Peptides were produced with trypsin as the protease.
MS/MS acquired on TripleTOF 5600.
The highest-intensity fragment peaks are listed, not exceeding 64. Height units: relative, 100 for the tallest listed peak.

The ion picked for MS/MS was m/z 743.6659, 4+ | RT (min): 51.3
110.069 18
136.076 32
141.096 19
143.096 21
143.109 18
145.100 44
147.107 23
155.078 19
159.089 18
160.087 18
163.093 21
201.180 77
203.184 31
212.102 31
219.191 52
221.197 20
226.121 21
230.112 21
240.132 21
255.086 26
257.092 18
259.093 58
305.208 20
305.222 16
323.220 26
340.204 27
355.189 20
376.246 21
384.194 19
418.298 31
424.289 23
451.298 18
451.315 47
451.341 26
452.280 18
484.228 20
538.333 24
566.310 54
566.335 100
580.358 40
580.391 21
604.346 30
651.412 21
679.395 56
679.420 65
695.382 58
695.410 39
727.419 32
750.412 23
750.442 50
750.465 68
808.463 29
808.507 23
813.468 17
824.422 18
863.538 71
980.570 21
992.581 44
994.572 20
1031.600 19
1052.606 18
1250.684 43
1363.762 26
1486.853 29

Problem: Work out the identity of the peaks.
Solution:
ion	m/z
y1 +K(itraq8)	451.315
y2 +E	580.358
y3 +D	695.382
y4 +I	808.463
y6 +TA	980.570
b1 +(itraq8)-F	452.280
b2 +N	566.335
b3 +L	679.420
b4 +A	750.442
b5 +L	863.538
b6 +E	992.581
b9 +SGN	1250.684
b10 +I	1363.762
a1	424.289
a2	538.333
a3	651.412

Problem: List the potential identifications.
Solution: (itraq8)-FNLALESGNIQTAVASATAIDEK(itraq8)
Confidence: almost certain

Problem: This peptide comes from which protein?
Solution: Coatomer subunit alpha (Ahy_A09g042704, A0A445BGN3), residues 650 to 672; the same sequence is also encoded elsewhere (other genes: 2).

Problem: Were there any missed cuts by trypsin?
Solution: No.